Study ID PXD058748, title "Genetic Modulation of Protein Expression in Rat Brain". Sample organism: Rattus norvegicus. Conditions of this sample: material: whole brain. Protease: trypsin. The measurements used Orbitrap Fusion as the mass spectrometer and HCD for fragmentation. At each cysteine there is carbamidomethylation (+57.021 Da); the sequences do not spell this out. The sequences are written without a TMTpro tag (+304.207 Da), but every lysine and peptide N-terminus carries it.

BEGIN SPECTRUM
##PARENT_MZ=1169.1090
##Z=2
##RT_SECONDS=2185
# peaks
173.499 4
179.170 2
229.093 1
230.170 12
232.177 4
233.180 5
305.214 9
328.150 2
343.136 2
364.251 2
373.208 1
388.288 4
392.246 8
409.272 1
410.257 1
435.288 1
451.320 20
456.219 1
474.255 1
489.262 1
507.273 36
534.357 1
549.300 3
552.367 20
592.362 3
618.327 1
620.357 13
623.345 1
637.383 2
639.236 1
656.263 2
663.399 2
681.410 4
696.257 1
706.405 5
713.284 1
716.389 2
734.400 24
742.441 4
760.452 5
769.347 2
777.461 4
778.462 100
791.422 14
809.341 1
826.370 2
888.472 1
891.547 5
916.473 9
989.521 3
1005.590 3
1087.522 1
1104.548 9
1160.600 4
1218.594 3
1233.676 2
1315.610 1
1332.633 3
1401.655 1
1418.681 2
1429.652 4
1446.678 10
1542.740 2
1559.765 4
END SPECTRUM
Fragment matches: 778.462 (y4), 507.273 (b2), 734.400 (b4), 552.367 (y2), 451.320 (y1), 791.422 (b5), 620.357 (b3), 1446.678 (b11), 1104.548 (b8), 305.214 (whole tag), 392.246 (b1), 891.547 (y5), 760.452 (y4-H2O), 706.405 (a4), 1160.600 (prec-NH3²⁺), 681.410 (y3), 1429.652 (b11-NH3), 1559.765 (b12), 1332.633 (b10), 592.362 (a3), 1218.594 (b9), 1005.590 (y6), 989.521 (b7), 1233.676 (y8), 663.399 (y3-H2O), 364.251 (a1), 1542.740 (b12-NH3), 656.263 (internal PTDNNN), 328.150 (internal PET), 343.136 (internal NNN), 1418.681 (a11), 716.389 (b4-H2O), 229.093 (internal NN), 1087.522 (b8-NH3), 888.472 (b6), 456.219 (internal NNNI), 489.262 (b2-H2O), 1315.610 (b10-NH3), 534.357 (y2-H2O)
Putative peptide: SDLNGPTDNNNIPETK
P(correct): 99%
Modifications: only the fixed ones
Chemical formula: C86[13C]14H163N23[15N]4O36
Theoretical neutral mass: 2336.2105 Da
Explained intensity: 83%
Bond coverage: 15 of 15
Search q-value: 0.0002
Source protein: Amyloid-beta A4 precursor protein-binding family A member 2 (Apba2, O35431)
Protein positions: 332-347
Protein's organism: Rattus norvegicus
Observed mass: 2336.203 Da
Order not fixed by the main ion series: none